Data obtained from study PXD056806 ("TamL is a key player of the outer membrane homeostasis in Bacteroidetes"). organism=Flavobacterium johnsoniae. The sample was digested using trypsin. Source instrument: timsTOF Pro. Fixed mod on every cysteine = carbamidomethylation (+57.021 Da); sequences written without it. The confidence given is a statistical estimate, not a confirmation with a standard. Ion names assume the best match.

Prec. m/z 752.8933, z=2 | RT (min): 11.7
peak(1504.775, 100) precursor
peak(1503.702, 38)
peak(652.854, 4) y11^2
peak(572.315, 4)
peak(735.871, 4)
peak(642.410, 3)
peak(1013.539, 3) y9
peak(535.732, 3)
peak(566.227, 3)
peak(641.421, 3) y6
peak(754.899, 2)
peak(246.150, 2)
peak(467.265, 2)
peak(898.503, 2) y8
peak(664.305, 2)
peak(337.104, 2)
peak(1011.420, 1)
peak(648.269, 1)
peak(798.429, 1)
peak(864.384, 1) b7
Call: AEYKDEQPLKGAR (good)
Molecular formula: C65H105N19O22
Precursor mass error: +2.6 ppm
Intensity explained: 62%
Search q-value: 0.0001
Species: Flavobacterium johnsoniae
Residues whose order the peaks leave open: A1-E2, Y3-K4, E6-Q7, P8-R13